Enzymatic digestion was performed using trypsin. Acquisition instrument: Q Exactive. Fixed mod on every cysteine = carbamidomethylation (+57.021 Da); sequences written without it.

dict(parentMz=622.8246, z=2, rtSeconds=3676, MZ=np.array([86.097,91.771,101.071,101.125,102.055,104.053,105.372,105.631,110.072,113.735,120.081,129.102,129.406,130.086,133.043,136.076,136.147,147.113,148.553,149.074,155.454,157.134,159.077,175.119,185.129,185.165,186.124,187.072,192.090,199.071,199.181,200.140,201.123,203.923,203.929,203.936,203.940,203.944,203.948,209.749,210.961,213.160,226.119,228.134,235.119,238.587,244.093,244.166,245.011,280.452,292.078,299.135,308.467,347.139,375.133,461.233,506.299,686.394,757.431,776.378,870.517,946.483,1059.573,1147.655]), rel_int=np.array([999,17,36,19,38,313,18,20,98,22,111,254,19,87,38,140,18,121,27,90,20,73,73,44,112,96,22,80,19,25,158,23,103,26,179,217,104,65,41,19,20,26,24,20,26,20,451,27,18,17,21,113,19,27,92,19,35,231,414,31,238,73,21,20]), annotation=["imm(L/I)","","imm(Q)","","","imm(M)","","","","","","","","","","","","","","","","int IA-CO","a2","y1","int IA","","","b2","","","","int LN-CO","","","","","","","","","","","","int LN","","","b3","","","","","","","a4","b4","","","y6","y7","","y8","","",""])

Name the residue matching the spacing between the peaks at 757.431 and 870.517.
They sit 113.086 apart, and that matches leucine or isoleucine (L/I) (residue mass 113.084).

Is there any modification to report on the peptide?
None to report.

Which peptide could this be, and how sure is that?
DAGMIAGLNVQR [0.99]

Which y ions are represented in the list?
y1, y6, y7 and y8.

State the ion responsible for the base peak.
Peak m/z 86.097 -> imm(L/I): the immonium ion of leucine or isoleucine.